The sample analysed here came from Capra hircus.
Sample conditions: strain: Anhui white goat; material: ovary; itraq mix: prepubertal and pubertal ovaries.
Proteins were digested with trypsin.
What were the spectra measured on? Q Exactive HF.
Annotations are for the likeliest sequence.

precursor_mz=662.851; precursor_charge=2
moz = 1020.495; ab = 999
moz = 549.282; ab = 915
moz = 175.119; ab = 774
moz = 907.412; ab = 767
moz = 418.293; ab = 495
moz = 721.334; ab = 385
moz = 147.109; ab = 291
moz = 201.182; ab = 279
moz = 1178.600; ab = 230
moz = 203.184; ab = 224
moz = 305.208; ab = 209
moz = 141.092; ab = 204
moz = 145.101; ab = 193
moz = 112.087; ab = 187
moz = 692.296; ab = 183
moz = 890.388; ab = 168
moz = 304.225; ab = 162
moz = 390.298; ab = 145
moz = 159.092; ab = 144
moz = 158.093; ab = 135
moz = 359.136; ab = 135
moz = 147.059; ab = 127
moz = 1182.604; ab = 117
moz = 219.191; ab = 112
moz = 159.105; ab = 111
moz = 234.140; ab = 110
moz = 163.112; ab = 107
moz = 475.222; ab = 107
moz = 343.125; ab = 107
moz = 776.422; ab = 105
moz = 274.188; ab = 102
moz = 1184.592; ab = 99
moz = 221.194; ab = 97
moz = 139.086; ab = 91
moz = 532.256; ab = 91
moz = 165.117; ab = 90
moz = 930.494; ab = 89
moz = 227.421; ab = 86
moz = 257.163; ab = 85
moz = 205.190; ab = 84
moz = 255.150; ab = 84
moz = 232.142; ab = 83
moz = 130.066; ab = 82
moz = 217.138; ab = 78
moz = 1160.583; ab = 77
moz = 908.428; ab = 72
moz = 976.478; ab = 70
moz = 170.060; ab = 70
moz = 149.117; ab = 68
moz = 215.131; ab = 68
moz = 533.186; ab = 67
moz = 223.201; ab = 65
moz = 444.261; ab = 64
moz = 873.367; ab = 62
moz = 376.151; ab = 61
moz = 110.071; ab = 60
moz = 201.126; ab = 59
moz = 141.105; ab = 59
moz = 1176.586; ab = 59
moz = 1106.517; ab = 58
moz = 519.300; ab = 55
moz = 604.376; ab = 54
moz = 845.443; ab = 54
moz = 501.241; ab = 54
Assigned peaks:
175.12,y1
274.19,y2
549.28,y4
721.33,y6
907.41,y7
418.29,b1
604.38,b2
776.42,b4
158.09,y1-NH3
257.16,y2-NH3
532.26,y4-NH3
890.39,y7-NH3
390.30,a1
201.13,internal TV
359.14,internal WGD
112.09,Imm-R-NH3
159.09,Imm-W
Match: (itraq8)-IWGDC(pam)TVR (confidence 65%)
Measured neutral mass: 1323.687 Da